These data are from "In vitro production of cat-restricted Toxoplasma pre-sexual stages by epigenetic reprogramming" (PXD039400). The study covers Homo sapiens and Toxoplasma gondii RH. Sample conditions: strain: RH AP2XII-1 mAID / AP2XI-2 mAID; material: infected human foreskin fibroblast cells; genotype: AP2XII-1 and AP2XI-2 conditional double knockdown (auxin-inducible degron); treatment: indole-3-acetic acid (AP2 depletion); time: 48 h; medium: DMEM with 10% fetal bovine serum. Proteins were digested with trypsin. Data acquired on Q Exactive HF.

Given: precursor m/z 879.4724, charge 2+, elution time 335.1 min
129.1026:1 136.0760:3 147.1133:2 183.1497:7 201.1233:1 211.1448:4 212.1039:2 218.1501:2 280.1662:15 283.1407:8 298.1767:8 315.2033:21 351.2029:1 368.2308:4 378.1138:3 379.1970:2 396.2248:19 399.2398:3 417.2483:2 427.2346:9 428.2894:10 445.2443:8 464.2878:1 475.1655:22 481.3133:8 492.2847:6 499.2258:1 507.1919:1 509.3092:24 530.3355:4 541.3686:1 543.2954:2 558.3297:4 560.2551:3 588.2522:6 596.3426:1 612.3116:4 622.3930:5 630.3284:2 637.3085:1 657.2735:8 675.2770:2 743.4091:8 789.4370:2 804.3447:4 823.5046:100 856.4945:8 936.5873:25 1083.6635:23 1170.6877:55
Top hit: C[+39.9949]AYPLSFIPNALLPAK
Match confidence: moderate, 70%
Runners-up: other - very weak, 30%
Neutral mass: 1756.930 Da
Peak identities:
* 129.1026 = y1-18
* 136.0760 = imm(Y)
* 147.1133 = y1
* 183.1497 = internal-PL-28
* 201.1233 = y2-17
* 211.1448 = internal-PL
* 212.1039 = internal-PN
* 218.1501 = y2
* 283.1407 = internal-PNA
* 298.1767 = y3-17
* 315.2033 = y3
* 378.1138 = b3
* 396.2248 = internal-IPNA
* 428.2894 = y4
* 445.2443 = internal-AYPL
* 475.1655 = b4
* 509.3092 = internal-PNALL
* 541.3686 = y5
* 558.3297 = internal-PLSFI
* 560.2551 = a5
* 588.2522 = b5
* 657.2735 = b6-18
* 675.2770 = b6
* 804.3447 = b7-18
* 823.5046 = y8
* 936.5873 = y9
* 1083.6635 = y10
* 1170.6877 = y11